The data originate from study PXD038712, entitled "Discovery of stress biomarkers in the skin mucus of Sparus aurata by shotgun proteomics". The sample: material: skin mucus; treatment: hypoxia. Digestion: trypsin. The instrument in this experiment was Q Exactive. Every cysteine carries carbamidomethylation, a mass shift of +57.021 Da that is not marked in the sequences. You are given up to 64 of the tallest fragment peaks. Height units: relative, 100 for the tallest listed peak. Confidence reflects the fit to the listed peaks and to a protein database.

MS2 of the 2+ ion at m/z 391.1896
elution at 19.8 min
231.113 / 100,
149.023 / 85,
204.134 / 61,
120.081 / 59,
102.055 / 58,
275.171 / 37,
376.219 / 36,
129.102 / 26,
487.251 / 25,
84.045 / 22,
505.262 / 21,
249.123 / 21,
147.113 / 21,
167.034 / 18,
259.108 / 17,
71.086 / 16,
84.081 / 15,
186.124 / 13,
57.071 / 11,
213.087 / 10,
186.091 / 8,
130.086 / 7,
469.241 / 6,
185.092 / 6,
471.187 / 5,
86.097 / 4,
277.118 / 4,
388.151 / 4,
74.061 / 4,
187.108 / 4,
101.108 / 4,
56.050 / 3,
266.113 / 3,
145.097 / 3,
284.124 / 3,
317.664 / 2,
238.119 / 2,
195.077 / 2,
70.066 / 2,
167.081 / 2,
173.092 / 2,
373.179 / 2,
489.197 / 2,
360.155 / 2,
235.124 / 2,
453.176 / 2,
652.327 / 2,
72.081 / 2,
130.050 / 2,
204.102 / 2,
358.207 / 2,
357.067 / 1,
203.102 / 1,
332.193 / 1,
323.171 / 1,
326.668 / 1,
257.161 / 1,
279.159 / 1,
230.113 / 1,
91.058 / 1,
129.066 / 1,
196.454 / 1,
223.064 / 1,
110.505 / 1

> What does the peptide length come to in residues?
It contains 7 residues.

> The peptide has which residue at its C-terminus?
K, lysine.

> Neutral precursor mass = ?
Taking the proton mass 1.00728 off the m/z and then multiplying by 2 gives 780.365 Da.

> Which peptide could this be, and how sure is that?
EFETAGK
Reliability: 0.99
Alternatives: none

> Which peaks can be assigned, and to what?
T immonium 74.061
E-H2O immonium 84.045
K-NH3 immonium 84.081
K immonium 101.108
a1 102.055
F immonium 120.081
AG internal 129.066
y1-H2O 129.102
y1-NH3 130.086
TA-CO internal 145.097
y1 147.113
TA internal 173.092
y2-H2O 186.124
y2-NH3 187.108
y2 204.134
TAG internal 230.113
a2 249.123
y3-H2O 257.161
b2-H2O 259.108
y3 275.171
b2 277.118
y6-H2O^2 317.664
y6^2 326.668
y4-H2O 358.207
y4 376.219
b3-H2O 388.151
y5-H2O 487.251
b4-H2O 489.197
y5 505.262
y6 652.327

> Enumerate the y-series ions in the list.
y1, y2, y3, y4, y5 and y6.

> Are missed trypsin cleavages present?
Missed cleavages: none.

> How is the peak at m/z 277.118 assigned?
For m/z 277.118, the assignment is b2: the first 2 residues (EF), charge 1+.